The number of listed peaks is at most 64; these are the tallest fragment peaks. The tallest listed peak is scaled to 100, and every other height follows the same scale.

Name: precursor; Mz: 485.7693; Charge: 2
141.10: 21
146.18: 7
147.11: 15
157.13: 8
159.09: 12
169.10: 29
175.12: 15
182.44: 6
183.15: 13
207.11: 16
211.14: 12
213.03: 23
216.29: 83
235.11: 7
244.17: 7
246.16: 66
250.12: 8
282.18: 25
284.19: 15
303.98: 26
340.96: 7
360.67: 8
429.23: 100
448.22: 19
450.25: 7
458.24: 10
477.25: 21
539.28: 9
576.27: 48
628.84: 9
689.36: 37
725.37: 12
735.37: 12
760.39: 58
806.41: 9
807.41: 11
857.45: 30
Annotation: [(141.10, "PA-CO internal"), (169.10, "PA internal"), (175.12, "y1"), (183.15, "a2"), (211.14, "b2"), (246.16, "y2"), (282.18, "b3"), (429.23, "y8++"), (448.22, "y4"), (576.27, "y5"), (689.36, "y6"), (725.37, "b7"), (760.39, "y7"), (857.45, "y8")]
Top hit: IPAIQSDAR
ID confidence: confident
Mods: none | Formula: C41H71N13O14 | Calculated mass: 969.5243 Da | Error: -0.3 ppm | Explained intensity: 59% | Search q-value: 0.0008 | Species: Danio rerio | Precursor neutral mass: 969.524 Da | Order taken from the database: S6-D7

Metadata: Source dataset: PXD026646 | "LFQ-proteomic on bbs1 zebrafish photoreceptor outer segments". Organism: Danio rerio. enzyme=trypsin. Acquisition details: instrument Q Exactive HF, fragmentation HCD.